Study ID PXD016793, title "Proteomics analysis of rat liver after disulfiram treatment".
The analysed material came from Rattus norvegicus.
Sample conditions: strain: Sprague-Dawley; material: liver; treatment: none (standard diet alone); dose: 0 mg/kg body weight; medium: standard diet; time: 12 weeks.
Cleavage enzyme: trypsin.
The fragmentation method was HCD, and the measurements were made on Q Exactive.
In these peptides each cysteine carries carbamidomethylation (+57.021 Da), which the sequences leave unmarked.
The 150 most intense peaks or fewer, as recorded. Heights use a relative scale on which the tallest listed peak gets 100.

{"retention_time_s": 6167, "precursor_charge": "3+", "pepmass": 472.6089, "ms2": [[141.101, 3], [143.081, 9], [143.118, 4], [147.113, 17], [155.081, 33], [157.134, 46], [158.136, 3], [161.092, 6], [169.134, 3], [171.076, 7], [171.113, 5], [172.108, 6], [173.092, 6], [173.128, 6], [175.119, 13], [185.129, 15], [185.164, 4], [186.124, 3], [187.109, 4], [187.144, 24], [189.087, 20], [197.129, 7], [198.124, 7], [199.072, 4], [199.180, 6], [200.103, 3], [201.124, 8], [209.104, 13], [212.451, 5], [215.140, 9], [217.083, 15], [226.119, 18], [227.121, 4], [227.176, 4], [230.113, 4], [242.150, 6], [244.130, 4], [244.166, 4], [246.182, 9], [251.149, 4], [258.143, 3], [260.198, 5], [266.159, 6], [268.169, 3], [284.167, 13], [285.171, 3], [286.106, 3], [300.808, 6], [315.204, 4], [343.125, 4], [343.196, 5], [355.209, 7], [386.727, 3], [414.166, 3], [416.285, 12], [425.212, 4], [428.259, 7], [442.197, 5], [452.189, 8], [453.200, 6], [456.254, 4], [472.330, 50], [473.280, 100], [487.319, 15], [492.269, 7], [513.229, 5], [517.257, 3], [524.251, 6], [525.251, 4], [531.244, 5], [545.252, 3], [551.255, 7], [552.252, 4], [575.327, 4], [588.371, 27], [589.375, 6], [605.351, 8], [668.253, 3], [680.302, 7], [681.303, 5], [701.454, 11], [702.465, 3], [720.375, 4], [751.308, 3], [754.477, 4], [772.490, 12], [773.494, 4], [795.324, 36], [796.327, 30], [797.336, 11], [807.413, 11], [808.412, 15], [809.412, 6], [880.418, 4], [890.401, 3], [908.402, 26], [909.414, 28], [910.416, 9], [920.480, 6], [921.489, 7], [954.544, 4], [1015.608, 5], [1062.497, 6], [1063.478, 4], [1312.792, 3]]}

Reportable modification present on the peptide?
No modification to report.

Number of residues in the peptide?
The peptide is 15 residues long.

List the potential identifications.
AISESGVALTAGLVK
Reliability: 0.99
Other contenders: nothing close

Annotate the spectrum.
y1 147.11; a2 157.13; a2 iso1 158.14; b2 185.13; int SGV-H2O 226.12; int SGV-H2O iso1 227.12; int TAG 230.11; int AGL 242.15; int SGV 244.13; y5(2+) 244.17; y2 246.18; int LTAG 343.20; y4 416.29; y5 487.32; a6 517.26; b6 545.25; y6 588.37; y6 iso1 589.38; y7 701.45; y8-H2O 754.48; y8 772.49; y8 iso1 773.49; y11 1015.61

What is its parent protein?
Carboxylesterase 1E (Ces1e, Q63108), residues 243 to 257; it is shared, with other genes numbering 1.

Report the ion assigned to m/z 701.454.
m/z 701.454, ion y7, the last 7 residues (LTAGLVK), charge 1+.